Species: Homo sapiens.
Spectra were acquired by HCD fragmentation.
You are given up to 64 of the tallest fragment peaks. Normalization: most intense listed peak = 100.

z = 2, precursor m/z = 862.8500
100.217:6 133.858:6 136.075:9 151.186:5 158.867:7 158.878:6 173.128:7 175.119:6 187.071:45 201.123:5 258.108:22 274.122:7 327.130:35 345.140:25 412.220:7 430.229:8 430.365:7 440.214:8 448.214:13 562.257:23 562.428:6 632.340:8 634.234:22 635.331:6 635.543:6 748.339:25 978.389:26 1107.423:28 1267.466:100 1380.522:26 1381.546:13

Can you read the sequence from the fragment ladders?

The neutral mass calculated from the precursor m/z 862.8500 and charge 2+ is 1723.685 Da.

y ladder, starting at 19.018 for water plus a proton, read from the C-terminus:
y1 175.119: +156.101 = R
y 448.214: +273.095 = tentatively C(+57.02) + L/I, or S + W, order unknown
y 562.257: +114.043 = N
y 748.339: +186.082 = W
y 978.389: +230.050 = possibly D + D
y 1107.423: +129.034 = E
y 1267.466: +160.043 = C(+57.02)
Remaining mass between the last y ion and MH+: 457.23 = an open gap

b-ion series, N-terminus onward, starting at 1.007 (a proton):
b 187.071: +186.064 = tentatively W, or A + D, or E + G, order unknown
b 258.108: +71.037 = A
b 345.140: +87.032 = S

From b 345.140, y 1267.466 and the neutral mass: 113.09 = L/I

Sequence with mass gaps: [gap 186.064]ASLC(cam)E[gap 230.050]WN[gap 273.095]R. Leu and Ile weigh the same, so both are written L.

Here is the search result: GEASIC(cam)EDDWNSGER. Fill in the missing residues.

186.064 = GE (calculated 186.064)
230.050 = DD (calculated 230.054)
273.095 = SGE (calculated 273.096)
Peptide mass: 1723.674 Da (calculated).

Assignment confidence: 99%
Assigned peaks:
* 175.119 = y1
* 448.214 = y4
* 562.257 = y5
* 748.339 = y6
* 978.389 = y8
* 1107.423 = y9
* 1267.466 = y10
* 634.234 = y10 2+
* 187.071 = b2
* 258.108 = b3
* 345.140 = b4
* 327.130 = b4-H2O
* 440.214 = b5-H2O
* 173.128 = internal SI-CO
* 201.123 = internal SI
* 274.122 = internal IC(cam)